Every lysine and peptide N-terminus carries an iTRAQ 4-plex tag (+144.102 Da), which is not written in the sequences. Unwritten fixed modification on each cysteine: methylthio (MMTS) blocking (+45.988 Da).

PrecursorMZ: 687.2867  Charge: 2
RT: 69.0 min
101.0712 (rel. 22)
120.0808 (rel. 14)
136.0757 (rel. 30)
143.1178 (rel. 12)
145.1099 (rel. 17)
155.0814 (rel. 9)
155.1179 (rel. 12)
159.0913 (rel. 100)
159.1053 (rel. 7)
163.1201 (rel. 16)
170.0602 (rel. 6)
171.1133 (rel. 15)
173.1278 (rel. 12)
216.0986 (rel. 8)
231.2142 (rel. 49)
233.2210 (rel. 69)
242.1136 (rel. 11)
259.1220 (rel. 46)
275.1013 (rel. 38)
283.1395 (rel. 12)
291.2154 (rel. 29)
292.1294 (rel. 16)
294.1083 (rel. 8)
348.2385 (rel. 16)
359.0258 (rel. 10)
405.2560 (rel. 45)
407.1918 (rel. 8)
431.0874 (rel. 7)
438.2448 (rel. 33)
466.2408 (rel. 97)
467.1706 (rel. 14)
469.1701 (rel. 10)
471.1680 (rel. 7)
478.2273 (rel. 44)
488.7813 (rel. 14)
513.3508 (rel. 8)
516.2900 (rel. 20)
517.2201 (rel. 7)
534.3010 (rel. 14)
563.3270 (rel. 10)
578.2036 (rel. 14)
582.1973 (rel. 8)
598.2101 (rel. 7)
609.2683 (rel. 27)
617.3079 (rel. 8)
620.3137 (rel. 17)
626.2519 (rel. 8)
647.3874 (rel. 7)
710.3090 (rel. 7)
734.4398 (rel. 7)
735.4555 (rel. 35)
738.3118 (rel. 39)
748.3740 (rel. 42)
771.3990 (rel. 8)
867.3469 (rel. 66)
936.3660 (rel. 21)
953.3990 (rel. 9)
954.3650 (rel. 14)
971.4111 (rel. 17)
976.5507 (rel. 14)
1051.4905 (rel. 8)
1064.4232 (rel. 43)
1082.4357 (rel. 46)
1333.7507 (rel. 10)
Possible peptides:
- CLAMEESQWS, probability 99%
Mods: only the fixed ones; Calculated monoisotopic mass: 1372.5583 Da; Peptide ends: one end was not made by the enzyme; Residues the ladder does not order: S7-Q8, W9-S10
What each peak is: 101.07 is immonium Q; 145.11 is whole tag; 159.09 is immonium W; 292.13 is y2+; 294.11 is b1+; 407.19 is b2+; 478.23 is b3+; 609.27 is b4+; 738.31 is b5+; 867.35 is b6+; 936.37 is b7-H2O+; 1064.42 is b8-H2O+; 1082.44 is b8+

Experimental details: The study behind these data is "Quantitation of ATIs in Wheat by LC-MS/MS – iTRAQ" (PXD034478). Species in the dataset: Triticum aestivum and Triticum turgidum subsp. durum. Sample details: material: wholemeal flour (grain); extract: total extractable protein (50% 1-propanol, Tris-HCl, DTT), tryptic peptides; itraq mix: control cultivar (114, 116) and ATI-silenced line (115, 117). The proteins underwent trypsin digestion. Instrument: Q Exactive HF.